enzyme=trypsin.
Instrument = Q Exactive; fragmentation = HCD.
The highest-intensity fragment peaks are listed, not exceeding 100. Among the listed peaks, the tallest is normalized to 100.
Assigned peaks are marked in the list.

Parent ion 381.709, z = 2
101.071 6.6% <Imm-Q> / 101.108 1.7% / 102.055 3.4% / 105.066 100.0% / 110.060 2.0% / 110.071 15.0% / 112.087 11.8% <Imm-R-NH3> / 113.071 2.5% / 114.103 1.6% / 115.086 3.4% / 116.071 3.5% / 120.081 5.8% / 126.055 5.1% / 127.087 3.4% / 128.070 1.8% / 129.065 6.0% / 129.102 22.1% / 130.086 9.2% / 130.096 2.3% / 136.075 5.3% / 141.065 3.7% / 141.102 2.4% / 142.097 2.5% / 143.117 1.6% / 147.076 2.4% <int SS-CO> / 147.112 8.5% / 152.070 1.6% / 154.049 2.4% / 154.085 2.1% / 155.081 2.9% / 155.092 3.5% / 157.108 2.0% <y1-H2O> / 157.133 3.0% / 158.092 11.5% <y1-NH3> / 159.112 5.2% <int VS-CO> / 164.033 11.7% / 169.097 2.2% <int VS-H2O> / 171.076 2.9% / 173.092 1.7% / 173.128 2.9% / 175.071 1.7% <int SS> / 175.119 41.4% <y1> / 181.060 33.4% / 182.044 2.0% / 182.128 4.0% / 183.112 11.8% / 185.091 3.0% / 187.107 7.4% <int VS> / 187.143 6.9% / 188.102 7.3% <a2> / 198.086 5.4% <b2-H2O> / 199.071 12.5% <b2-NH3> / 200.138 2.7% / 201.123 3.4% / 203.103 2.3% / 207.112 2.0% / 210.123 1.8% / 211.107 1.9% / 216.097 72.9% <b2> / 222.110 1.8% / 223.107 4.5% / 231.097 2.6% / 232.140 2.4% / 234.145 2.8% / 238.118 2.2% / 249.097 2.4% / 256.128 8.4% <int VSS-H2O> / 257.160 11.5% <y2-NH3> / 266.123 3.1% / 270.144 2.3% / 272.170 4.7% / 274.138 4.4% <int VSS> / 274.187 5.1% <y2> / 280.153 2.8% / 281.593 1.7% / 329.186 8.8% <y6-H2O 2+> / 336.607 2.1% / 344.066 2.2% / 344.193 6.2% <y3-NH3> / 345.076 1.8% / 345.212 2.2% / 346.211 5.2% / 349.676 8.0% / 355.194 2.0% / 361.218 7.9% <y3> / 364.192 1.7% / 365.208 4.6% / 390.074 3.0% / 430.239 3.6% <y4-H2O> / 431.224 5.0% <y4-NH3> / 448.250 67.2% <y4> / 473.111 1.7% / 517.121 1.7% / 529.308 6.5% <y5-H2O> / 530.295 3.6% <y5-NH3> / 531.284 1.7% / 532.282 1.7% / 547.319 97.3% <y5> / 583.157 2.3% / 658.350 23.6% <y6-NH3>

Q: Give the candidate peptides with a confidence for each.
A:
#1 SQVSSVR (0.99)

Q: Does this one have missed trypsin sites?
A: Missed sites: 0.

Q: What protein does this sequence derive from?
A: Symplekin (SYMPK, Q92797), residues 292 to 298.

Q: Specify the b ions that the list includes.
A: b2.